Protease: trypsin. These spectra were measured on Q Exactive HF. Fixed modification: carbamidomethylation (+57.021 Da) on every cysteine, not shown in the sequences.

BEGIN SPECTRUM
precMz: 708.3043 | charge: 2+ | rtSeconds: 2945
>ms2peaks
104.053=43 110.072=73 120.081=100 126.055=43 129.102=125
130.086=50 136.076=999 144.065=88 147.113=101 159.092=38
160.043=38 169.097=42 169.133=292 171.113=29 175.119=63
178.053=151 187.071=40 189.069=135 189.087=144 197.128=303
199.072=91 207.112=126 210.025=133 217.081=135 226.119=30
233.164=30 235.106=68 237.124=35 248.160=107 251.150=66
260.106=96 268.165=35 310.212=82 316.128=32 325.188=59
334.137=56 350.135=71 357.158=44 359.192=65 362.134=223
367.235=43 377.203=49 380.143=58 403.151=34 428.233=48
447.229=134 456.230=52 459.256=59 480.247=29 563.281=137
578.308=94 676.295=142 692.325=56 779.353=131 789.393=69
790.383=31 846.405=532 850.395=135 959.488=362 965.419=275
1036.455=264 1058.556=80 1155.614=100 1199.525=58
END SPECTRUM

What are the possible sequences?
DTYADASEWETK
ID confidence: very high, 99%

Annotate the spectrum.
129.102 = y1-H2O, 130.086 = y1-NH3, 136.076 = Imm-Y, 147.113 = y1, 159.092 = Imm-W, 187.071 = int AD, 189.087 = a2, 199.072 = b2-H2O, 207.112 = int YA-CO, 217.081 = b2, 235.106 = int YA, 248.160 = y2, 316.128 = int EW, 350.135 = int YAD, 359.192 = y3-H2O, 362.134 = b3-H2O, 377.203 = y3, 380.143 = b3, 563.281 = y4, 692.325 = y5, 779.353 = y6, 850.395 = y7, 965.419 = y8, 1036.455 = y9, 1199.525 = y10